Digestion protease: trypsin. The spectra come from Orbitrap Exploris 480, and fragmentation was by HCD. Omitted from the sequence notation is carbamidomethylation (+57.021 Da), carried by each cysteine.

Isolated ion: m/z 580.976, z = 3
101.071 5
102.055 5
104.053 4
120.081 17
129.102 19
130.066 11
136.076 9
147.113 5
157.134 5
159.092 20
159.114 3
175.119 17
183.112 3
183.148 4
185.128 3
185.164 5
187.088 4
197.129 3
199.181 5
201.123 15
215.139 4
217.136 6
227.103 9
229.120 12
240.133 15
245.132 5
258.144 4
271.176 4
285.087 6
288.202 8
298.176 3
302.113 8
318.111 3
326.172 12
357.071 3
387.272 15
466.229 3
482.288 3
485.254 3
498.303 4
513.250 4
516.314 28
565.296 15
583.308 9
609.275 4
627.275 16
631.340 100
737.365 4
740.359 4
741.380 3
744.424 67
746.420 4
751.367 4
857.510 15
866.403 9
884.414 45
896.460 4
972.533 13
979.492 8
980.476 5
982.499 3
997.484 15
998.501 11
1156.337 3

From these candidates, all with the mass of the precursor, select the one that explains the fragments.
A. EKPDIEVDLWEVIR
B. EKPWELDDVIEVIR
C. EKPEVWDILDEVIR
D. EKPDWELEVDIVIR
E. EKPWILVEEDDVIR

Answer C: EKPEVWDILDEVIR.

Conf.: high
Fragment matches:
102.06 a1
159.09 imm W
175.12 y1
201.12 int. EV-CO
227.10 int. PE
229.12 int. EV
240.13 b2-H2O
258.14 b2
271.18 y2-NH3
288.20 y2
302.11 int. WD
326.17 int. PEV
387.27 y3
466.23 b4-H2O
498.30 y4-H2O
516.31 y4
565.30 b5-H2O
583.31 b5
627.28 int. PEVWD
631.34 y5
740.36 int. PEVWDI
744.42 y6
857.51 y7
866.40 b7-H2O
884.41 b7
972.53 y8
979.49 b8-H2O
980.48 b8-NH3